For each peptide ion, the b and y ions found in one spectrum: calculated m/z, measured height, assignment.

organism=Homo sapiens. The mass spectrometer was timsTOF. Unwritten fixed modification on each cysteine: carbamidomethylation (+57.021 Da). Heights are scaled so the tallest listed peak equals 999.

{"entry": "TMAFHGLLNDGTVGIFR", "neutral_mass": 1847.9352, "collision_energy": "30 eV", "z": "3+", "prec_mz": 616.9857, "mass": [233.095, 304.133, 322.187, 435.271, 492.293, 493.250, 579.274, 588.260, 591.361, 602.838, 645.281, 692.409, 699.878, 749.430, 758.365, 808.931, 864.457, 871.449, 874.451, 978.500, 985.492, 1091.584, 1157.541, 1258.589], "y": [574, 319, 590, 356, 999, 622, 680, 388, 723, 505, 218, 282, 781, 446, 723, 792, 159, 664, 308, 452, 330, 361, 542, 154], "ion": ["b_2", "b_3", "y_2", "y_3", "y_4", "b_9++", "b_11++", "b_5", "y_5", "y_11++", "b_6", "y_6", "y_13++", "y_7", "b_7", "y_15++", "y_8", "b_8", "y_16++", "y_9", "b_9", "y_10", "b_11", "b_12"]}

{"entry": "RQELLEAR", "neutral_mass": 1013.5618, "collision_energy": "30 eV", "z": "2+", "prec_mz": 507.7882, "mass": [246.156, 285.167, 375.199, 414.210, 488.283, 527.294, 601.367, 640.378, 730.409, 769.420, 840.457, 858.468], "y": [849, 510, 150, 133, 137, 459, 626, 999, 206, 716, 369, 214], "ion": ["y_2", "b_2", "y_3", "b_3", "y_4", "b_4", "y_5", "b_5", "y_6", "b_6", "b_7", "y_7"]}

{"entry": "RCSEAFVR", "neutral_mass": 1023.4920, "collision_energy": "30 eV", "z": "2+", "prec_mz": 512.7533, "mass": [533.214, 604.251, 621.336, 708.367, 751.319, 850.388, 868.398], "y": [454, 469, 711, 659, 999, 348, 492], "ion": ["b_4", "b_5", "y_5", "y_6", "b_6", "b_7", "y_7"]}

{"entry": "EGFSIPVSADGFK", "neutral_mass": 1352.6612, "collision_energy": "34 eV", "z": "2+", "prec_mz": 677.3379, "mass": [334.140, 351.203, 421.172, 466.230, 534.256, 537.267, 624.299, 723.367, 730.377, 820.420, 933.504, 1020.536, 1167.604], "y": [105, 80, 156, 82, 61, 55, 167, 201, 103, 999, 93, 82, 61], "ion": ["b_3", "y_3", "b_4", "y_4", "b_5", "y_5", "y_6", "y_7", "b_7", "y_8", "y_9", "y_10", "y_11"]}

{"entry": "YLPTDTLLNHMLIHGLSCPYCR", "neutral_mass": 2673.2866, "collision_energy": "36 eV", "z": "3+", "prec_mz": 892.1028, "mass": [277.155, 374.207, 475.255, 575.250, 590.282, 595.266, 650.324, 691.330, 706.866, 753.854, 755.296, 804.414, 822.384, 831.937, 842.328, 860.448, 879.405, 916.990, 917.498, 935.947, 955.412, 960.506, 992.489, 1012.434, 1031.541, 1043.013, 1100.527, 1149.493, 1151.051, 1199.577, 1256.119, 1262.577, 1525.808], "y": [565, 389, 389, 999, 424, 444, 282, 192, 999, 646, 288, 394, 656, 404, 202, 232, 620, 500, 146, 267, 525, 242, 434, 409, 278, 409, 656, 303, 166, 500, 348, 212, 383], "ion": ["b_2", "b_3", "b_4", "y_9++", "b_5", "y_4", "b_11++", "b_6", "b_12++", "y_12++", "y_5", "b_7", "y_13++", "b_14++", "y_6", "b_15++", "y_14++", "b_16++", "b_8", "y_15++", "y_7", "b_17++", "y_16++", "y_8", "b_9", "y_17++", "y_18++", "y_9", "y_19++", "y_20++", "y_21++", "y_10", "b_13"]}

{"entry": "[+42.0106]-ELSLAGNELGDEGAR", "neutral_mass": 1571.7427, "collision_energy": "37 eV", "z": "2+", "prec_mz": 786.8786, "mass": [285.145, 303.178, 372.177, 432.220, 485.261, 547.247, 556.298, 604.269, 613.319, 717.353, 846.395, 856.405, 960.438, 969.489, 1017.460, 1088.497, 1201.581, 1288.613], "y": [561, 387, 999, 376, 314, 415, 517, 881, 483, 775, 140, 415, 651, 236, 359, 410, 354, 550], "ion": ["b_2", "y_3", "b_3", "y_4", "b_4", "y_5", "b_5", "y_6", "b_6", "y_7", "y_8", "b_8", "y_9", "b_9", "y_10", "y_11", "y_12", "y_13"]}

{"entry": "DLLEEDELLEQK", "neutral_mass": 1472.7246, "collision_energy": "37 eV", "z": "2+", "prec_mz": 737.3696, "mass": [229.118, 342.202, 404.214, 471.245, 517.298, 600.288, 630.382, 759.425, 844.357, 874.452, 957.441, 1003.494, 1070.525, 1132.537, 1245.621, 1358.705], "y": [233, 518, 629, 809, 565, 428, 423, 608, 360, 587, 190, 999, 243, 428, 565, 296], "ion": ["b_2", "b_3", "y_3", "b_4", "y_4", "b_5", "y_5", "y_6", "b_7", "y_7", "b_8", "y_8", "b_9", "y_9", "y_10", "y_11"]}

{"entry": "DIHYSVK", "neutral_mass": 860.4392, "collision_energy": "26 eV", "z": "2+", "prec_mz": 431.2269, "mass": [246.181, 333.213, 366.177, 496.277, 529.241, 616.273, 633.336, 715.341, 746.420], "y": [900, 519, 856, 361, 495, 702, 999, 287, 400], "ion": ["y_2", "y_3", "b_3", "y_4", "b_4", "b_5", "y_5", "b_6", "y_6"]}